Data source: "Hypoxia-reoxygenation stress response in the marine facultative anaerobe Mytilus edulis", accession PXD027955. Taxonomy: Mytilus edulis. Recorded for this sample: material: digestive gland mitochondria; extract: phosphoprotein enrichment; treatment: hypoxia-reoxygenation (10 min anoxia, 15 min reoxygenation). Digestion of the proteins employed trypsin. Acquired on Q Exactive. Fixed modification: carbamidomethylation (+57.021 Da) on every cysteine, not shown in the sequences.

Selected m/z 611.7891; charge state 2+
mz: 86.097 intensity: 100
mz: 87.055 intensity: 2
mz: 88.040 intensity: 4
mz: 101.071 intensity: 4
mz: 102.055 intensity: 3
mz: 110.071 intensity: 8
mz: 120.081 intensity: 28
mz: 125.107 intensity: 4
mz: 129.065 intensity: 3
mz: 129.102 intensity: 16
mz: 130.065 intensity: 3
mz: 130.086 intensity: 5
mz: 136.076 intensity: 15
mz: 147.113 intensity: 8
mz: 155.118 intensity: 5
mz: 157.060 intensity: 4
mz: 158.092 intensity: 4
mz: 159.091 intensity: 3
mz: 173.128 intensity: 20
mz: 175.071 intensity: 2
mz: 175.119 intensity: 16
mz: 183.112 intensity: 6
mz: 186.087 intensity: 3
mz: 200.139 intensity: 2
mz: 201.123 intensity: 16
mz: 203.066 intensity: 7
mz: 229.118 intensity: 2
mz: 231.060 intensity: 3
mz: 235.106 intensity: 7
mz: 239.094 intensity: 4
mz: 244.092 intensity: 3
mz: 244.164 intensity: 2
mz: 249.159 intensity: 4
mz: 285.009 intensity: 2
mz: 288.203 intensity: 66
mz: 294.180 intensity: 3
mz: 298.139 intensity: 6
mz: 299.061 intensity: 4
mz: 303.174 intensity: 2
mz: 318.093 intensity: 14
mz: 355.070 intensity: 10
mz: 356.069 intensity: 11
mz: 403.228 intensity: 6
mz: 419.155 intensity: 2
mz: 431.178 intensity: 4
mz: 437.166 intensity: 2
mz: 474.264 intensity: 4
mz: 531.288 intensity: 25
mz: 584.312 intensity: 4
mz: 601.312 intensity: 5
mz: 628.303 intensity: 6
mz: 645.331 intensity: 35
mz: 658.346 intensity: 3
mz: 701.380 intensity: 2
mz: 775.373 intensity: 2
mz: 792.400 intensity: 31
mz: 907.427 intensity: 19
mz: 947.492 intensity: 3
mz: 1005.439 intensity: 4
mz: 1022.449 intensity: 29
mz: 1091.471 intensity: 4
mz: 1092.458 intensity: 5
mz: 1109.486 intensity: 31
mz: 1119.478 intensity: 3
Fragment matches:
- y1 +R, 175.12
- y2 +L, 288.20
- y3 +D, 403.23
- y4 +A, 474.26
- y5 +G, 531.29
- y6 +N, 645.33
- y7 +F, 792.40
- y8 +D, 907.43
- y9 +D, 1022.45
- y10 +S, 1109.49
- b2 +LS, 201.12
- b4 +DD, 431.18
- y1-NH3, 158.09
- y6-NH3, 628.30
- y7-NH3, 775.37
- y10-H2O, 1091.47
- y10-NH3, 1092.46
- b2-H2O, 183.11
- b3-H2O, 298.14
- a2, 173.13
- int(GA-CO), 101.07
- int(GA), 129.07
- int(SD-CO), 175.07
- int(SD), 203.07
- int(DL), 229.12
- int(DD), 231.06
- int(GAD), 244.09
- int(SDD), 318.09
- imm L/I, 86.10
- imm N, 87.06
- imm D, 88.04
- imm F, 120.08
Best hit: LSDDFNGADLR (99%)
Elemental formula: C51H79N15O20
Monoisotopic mass: 1221.5626 Da
Share of listed intensity explained: 77%
Cleavages seen: 10 of 10
Source protein: PSMC6 (MEDL_5077, A0A8S3Q396)
Position in protein: 342-352
Taxon: Mytilus edulis
Order taken from the database: none